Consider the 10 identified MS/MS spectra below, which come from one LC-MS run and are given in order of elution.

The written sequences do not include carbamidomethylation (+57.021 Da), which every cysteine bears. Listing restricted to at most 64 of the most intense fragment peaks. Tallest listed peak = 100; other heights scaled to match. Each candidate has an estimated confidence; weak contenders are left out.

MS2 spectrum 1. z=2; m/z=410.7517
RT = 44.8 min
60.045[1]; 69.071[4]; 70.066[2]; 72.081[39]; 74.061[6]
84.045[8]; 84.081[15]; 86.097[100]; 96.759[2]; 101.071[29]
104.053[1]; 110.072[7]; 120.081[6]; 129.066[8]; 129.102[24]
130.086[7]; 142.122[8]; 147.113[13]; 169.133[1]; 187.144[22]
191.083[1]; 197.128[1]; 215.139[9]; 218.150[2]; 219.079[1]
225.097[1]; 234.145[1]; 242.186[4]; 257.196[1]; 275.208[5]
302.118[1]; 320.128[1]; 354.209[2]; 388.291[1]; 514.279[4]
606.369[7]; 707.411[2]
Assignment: ITSMIKK
Confidence: high
Lower-ranked matches: none in contention
Theoretical neutral mass: 819.4888 Da | Precursor mass error: +0.0 ppm | Intensity explained: 65% | Observed mass: 819.489 Da
Explained peaks: S immonium at 60.045; T immonium at 74.061; K-NH3 immonium at 84.081; L/I immonium at 86.097; M immonium at 104.053; y1-H2O at 129.102; y1-NH3 at 130.086; y1 at 147.113; a2 at 187.144; SM-CO internal at 191.083; b2-H2O at 197.128; b2 at 215.139; SM internal at 219.079; IK internal at 242.186; y2-H2O at 257.196; y2 at 275.208; TSM-H2O internal at 302.118; TSM internal at 320.128; y6 2+ at 354.209; y3 at 388.291; y5 at 606.369; y6 at 707.411

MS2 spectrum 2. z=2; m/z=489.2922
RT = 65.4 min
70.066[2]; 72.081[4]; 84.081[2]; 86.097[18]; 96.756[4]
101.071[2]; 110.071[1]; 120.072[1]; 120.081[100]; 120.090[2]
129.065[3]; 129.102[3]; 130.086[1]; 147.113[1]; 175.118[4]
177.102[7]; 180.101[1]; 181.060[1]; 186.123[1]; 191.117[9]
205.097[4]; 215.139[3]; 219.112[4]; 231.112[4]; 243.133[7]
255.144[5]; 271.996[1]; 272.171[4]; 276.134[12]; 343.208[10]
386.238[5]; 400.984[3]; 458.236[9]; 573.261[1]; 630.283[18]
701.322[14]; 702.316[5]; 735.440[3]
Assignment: LEIVHPAAK
Confidence: fairly high
Lower-ranked matches: none in contention
Theoretical neutral mass: 976.5706 Da | Precursor mass error: -0.7 ppm | Intensity explained: 18% | Observed mass: 976.570 Da
Explained peaks: P immonium at 70.066; V immonium at 72.081; K-NH3 immonium at 84.081; L/I immonium at 86.097; H immonium at 110.071; y1-H2O at 129.102; y1-NH3 at 130.086; y1 at 147.113; a2 at 215.139; b2 at 243.133; y4 at 386.238; y7 at 735.440

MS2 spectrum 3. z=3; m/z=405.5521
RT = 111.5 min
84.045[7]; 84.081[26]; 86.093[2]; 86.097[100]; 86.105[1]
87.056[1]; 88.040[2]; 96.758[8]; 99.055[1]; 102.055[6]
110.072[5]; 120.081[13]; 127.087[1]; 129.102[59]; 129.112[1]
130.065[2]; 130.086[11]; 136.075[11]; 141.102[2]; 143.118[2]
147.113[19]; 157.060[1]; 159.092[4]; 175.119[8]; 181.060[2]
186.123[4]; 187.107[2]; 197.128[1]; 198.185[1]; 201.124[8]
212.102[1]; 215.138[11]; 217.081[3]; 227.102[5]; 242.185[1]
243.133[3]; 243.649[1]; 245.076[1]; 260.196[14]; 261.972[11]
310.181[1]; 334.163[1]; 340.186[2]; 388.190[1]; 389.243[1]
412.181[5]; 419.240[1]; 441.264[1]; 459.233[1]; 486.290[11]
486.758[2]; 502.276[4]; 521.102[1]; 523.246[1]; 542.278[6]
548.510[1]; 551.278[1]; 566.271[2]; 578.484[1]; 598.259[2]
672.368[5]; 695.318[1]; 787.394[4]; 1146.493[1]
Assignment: IEGKDWPELK
Confidence: high
Lower-ranked matches: none in contention
Theoretical neutral mass: 1213.6343 Da | Precursor mass error: +0.1 ppm | Intensity explained: 72% | Observed mass: 1213.634 Da
Explained peaks: E-H2O immonium at 84.045; K-NH3 immonium at 84.081; L/I immonium at 86.097; D immonium at 88.040; E immonium at 102.055; y1-H2O at 129.102; y1-NH3 at 130.086; y1 at 147.113; W immonium at 159.092; GK internal at 186.123; a2 at 215.138; PE internal at 227.102; y2-H2O at 242.185; b2 at 243.133; y4 2+ at 243.649; y2 at 260.196; PEL internal at 340.186; y3 at 389.243; y4 at 486.290; y8 2+ at 486.758; y9-H2O 2+ at 542.278; y9 2+ at 551.278; y5 at 672.368; y6 at 787.394

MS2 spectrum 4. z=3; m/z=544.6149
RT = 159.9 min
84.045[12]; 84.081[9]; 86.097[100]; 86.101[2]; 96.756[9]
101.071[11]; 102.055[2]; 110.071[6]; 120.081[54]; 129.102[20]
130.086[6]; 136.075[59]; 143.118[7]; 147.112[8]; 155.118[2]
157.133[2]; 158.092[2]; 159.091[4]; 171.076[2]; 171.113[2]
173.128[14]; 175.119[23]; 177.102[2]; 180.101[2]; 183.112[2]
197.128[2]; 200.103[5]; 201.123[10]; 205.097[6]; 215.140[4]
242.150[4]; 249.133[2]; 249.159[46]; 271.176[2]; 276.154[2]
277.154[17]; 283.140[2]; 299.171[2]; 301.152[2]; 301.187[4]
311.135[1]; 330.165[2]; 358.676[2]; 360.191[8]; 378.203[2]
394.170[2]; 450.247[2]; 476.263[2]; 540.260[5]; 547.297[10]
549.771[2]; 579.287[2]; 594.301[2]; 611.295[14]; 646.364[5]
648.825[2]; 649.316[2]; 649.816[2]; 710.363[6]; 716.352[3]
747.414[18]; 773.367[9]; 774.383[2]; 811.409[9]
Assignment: FGIQAQTIGHEFQR
Confidence: fairly high
Lower-ranked matches: none in contention
Theoretical neutral mass: 1630.8216 Da | Precursor mass error: +0.8 ppm | Intensity explained: 43% | Observed mass: 1630.823 Da
Explained peaks: E-H2O immonium at 84.045; L/I immonium at 86.097; Q immonium at 101.071; E immonium at 102.055; H immonium at 110.071; F immonium at 120.081; y1-NH3 at 158.092; y1 at 175.119; a2 at 177.102; b2 at 205.097; AQT-H2O internal at 283.140; GIQ internal at 299.171; AQT internal at 301.152; y5 2+ at 358.676; y3 at 450.247; y9-NH3 2+ at 549.771; y4 at 579.287; y11-H2O 2+ at 648.825; y11-NH3 2+ at 649.316; y11-NH3 2+ iso1 at 649.816; y5 at 716.352; y6 at 773.367
Probable second peptide in the scan: YLTVAAM[Oxidation]FR/2 at m/z 544.28, with b2 at 277.154; b3 at 378.203; y4 at 540.260; y5 at 611.295; y6 at 710.363; y7 at 811.409

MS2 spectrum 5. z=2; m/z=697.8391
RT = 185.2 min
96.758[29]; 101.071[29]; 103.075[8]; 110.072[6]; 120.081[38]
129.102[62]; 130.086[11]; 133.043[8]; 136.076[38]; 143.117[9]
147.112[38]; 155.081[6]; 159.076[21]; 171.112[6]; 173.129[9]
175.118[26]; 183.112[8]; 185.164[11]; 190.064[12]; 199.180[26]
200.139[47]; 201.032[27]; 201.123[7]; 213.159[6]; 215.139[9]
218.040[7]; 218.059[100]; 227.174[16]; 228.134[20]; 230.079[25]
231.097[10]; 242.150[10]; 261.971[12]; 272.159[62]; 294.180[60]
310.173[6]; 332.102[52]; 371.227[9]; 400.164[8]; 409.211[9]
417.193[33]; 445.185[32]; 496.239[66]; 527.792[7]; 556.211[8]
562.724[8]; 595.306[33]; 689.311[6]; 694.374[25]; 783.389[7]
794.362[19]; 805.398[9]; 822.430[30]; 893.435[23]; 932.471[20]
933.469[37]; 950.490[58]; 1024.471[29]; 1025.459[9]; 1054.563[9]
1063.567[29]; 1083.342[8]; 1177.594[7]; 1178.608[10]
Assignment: GCNIQQVVSDFK
Confidence: high
Lower-ranked matches: none in contention
Theoretical neutral mass: 1393.6660 Da | Precursor mass error: -1.7 ppm | Intensity explained: 59% | Observed mass: 1393.664 Da
Explained peaks: Q immonium at 101.071; F immonium at 120.081; y1-H2O at 129.102; y1-NH3 at 130.086; C(cam) immonium at 133.043; y1 at 147.112; a2 at 190.064; NI-CO internal at 200.139; b2 at 218.059; NI internal at 228.134; IQ internal at 242.150; y2 at 294.180; b3 at 332.102; y3 at 409.211; a4 at 417.193; b4 at 445.185; y4 at 496.239; b5-NH3 at 556.211; y5 at 595.306; y6 at 694.374; y7 at 822.430; y8-NH3 at 933.469; y8 at 950.490; y9 at 1063.567

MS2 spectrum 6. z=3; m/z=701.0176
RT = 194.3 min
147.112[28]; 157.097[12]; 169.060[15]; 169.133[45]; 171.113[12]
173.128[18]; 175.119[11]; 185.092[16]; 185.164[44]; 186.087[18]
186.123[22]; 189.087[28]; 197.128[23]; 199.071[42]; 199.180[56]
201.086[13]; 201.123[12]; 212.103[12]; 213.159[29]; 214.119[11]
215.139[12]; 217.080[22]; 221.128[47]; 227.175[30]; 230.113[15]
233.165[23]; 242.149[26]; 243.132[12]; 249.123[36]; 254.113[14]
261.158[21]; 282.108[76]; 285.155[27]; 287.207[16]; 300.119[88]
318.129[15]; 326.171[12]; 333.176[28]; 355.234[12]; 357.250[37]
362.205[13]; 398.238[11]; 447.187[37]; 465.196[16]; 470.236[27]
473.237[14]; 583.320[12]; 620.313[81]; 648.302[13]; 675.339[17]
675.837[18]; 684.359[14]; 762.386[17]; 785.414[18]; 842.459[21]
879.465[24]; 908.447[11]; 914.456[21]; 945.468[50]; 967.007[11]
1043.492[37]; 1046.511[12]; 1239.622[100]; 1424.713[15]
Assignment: DTTFIVGQPVEETTLHGEK
Confidence: high
Lower-ranked matches: none in contention
Theoretical neutral mass: 2100.0375 Da | Precursor mass error: -3.1 ppm | Intensity explained: 64% | Observed mass: 2100.031 Da
Explained peaks: y1 at 147.112; VG internal at 157.097; PV-CO internal at 169.133; IV-CO internal at 185.164; GQ internal at 186.087; a2 at 189.087; PV internal at 197.128; b2-H2O at 199.071; IV internal at 213.159; TL internal at 215.139; b2 at 217.080; TF-CO internal at 221.128; FI-CO internal at 233.165; TF internal at 249.123; FI internal at 261.158; VGQ internal at 285.155; b3-H2O at 300.119; b3 at 318.129; PVE internal at 326.171; y3 at 333.176; TFI internal at 362.205; IVGQ internal at 398.238; b4-H2O at 447.187; b4 at 465.196; y4 at 470.236; y5 at 583.320; y11 2+ at 620.313; y12-H2O 2+ at 675.339; y12-H2O 2+ iso1 at 675.837; y6 at 684.359; y14 2+ at 762.386; y7 at 785.414; y8 at 914.456; y9 at 1043.492; y11 at 1239.622; y13 at 1424.713

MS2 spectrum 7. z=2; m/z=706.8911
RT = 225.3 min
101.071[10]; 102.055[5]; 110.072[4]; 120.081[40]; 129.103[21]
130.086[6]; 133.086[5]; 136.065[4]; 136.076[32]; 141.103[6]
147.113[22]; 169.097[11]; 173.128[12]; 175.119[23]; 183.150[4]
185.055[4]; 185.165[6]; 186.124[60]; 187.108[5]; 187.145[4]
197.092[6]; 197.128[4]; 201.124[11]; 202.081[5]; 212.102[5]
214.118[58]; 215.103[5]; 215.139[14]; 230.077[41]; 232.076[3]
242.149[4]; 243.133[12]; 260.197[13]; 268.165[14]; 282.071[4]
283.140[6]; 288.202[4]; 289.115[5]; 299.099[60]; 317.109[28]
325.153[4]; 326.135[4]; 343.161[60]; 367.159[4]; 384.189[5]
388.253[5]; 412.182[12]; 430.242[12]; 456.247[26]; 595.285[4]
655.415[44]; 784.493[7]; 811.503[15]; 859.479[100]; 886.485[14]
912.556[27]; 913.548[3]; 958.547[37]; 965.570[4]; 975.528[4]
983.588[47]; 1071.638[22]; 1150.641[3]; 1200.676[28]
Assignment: DNSIATGVPNALLK
Confidence: high
Lower-ranked matches: none in contention
Theoretical neutral mass: 1411.7671 Da | Precursor mass error: +0.4 ppm | Intensity explained: 33% | Observed mass: 1411.768 Da
Explained peaks: y1-H2O at 129.103; y1-NH3 at 130.086; y1 at 147.113; a2 at 202.081; b2 at 230.077; y2 at 260.197; PNA internal at 283.140; a3 at 289.115; b3-H2O at 299.099; b3 at 317.109; b4-H2O at 412.182; y6 at 655.415; y8 at 811.503; y9 at 912.556; y10-H2O at 965.570; y10 at 983.588
Probable second peptide in the scan: NVEIVPQQAFLR/2 at m/z 707.40, with y1 at 175.119; b2 at 214.118; y2 at 288.202; b3 at 343.161; b4 at 456.247; y7 at 859.479; y8 at 958.547; y9 at 1071.638; y10 at 1200.676

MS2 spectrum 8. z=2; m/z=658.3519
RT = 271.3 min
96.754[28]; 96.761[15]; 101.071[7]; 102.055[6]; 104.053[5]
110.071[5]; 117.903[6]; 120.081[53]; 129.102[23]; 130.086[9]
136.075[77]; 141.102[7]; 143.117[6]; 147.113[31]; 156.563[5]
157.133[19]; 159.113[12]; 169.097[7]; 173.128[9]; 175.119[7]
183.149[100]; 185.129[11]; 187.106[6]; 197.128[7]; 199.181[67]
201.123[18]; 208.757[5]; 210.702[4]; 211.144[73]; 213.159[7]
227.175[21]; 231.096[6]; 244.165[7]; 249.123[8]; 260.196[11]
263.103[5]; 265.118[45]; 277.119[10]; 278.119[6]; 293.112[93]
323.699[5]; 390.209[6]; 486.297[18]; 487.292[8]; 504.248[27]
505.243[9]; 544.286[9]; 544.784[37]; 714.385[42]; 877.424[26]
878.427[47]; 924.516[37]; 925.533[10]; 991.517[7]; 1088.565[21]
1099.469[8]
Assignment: YEVPIPLPEMK
Confidence: high
Lower-ranked matches: none in contention
Theoretical neutral mass: 1314.6894 Da | Precursor mass error: -0.1 ppm | Intensity explained: 34% | Observed mass: 1314.689 Da
Explained peaks: E immonium at 102.055; M immonium at 104.053; y1-H2O at 129.102; y1-NH3 at 130.086; Y immonium at 136.075; y1 at 147.113; a2 at 265.118; b2 at 293.112; y4 at 504.248; y6 at 714.385; y8 at 924.516

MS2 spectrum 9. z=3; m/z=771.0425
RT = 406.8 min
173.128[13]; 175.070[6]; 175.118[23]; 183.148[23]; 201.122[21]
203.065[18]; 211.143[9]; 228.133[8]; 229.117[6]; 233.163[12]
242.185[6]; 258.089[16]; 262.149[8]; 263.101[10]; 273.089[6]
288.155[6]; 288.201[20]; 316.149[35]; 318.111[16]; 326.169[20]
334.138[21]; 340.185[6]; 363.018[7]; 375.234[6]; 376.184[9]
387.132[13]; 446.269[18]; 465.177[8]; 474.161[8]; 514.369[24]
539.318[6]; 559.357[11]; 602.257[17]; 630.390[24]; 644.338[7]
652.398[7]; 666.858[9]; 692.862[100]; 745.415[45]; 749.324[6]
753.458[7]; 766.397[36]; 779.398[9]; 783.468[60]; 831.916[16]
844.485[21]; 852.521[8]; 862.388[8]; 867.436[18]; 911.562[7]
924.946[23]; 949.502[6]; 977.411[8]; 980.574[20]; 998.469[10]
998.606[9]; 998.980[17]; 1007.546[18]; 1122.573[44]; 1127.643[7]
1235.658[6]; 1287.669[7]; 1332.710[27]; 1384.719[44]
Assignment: SDIFDAMFPCESKPGDIIIR
Confidence: high
Lower-ranked matches: none in contention
Theoretical neutral mass: 2310.1024 Da | Precursor mass error: +1.4 ppm | Intensity explained: 56% | Observed mass: 2310.106 Da
Explained peaks: a2 at 175.070; y1 at 175.118; DI-CO internal at 201.122; b2 at 203.065; DI internal at 229.117; PC internal at 258.089; FD internal at 263.101; a3 at 288.155; y2 at 288.201; b3 at 316.149; DAM internal at 318.111; FDA internal at 334.138; DIF internal at 376.184; PCE internal at 387.132; FDAM internal at 465.177; PCES internal at 474.161; y4 at 514.369; PCESK internal at 602.257; y11 2+ at 644.338; y12 2+ at 692.862; y13 2+ at 766.397; y7 at 783.468; y14 2+ at 831.916; y15 2+ at 867.436; y8 at 911.562; y16 2+ at 924.946; y10 at 1127.643; y11 at 1287.669; y12 at 1384.719

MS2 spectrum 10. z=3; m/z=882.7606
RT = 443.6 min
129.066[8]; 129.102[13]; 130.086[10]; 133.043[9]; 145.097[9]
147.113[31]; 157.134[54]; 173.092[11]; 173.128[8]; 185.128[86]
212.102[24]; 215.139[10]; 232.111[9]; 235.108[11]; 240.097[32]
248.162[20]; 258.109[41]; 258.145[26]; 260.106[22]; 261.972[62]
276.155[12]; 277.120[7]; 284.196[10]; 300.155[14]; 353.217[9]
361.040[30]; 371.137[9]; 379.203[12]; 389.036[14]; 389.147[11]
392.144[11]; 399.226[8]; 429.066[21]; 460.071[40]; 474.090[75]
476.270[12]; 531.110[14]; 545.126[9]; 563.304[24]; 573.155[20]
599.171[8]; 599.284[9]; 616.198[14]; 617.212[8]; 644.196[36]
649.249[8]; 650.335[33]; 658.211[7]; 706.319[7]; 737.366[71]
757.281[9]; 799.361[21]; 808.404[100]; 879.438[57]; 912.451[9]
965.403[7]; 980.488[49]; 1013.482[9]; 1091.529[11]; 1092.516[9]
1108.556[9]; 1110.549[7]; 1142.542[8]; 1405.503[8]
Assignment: ELGVFAESLEAVCVETIEAGYMTK
Confidence: fairly high
Lower-ranked matches: none in contention
Theoretical neutral mass: 2645.2605 Da | Precursor mass error: -0.2 ppm | Intensity explained: 13% | Observed mass: 2645.260 Da
Explained peaks: y1-H2O at 129.102; y1-NH3 at 130.086; C(cam) immonium at 133.043; y1 at 147.113; a2 at 215.139; y2 at 248.162; b3 at 300.155; y3 at 379.203; b4 at 399.226; y5 at 599.284; y7 at 799.361; y8 at 912.451; y9 at 1013.482; y10 at 1142.542

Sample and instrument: The sample analysed here came from Trichoplax sp. H2. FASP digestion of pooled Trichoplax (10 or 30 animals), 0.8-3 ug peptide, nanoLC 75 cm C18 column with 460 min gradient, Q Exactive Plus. Conditions of this sample: material: whole animals. The peptides come from proteins digested with trypsin. Note that fragmentation was by HCD.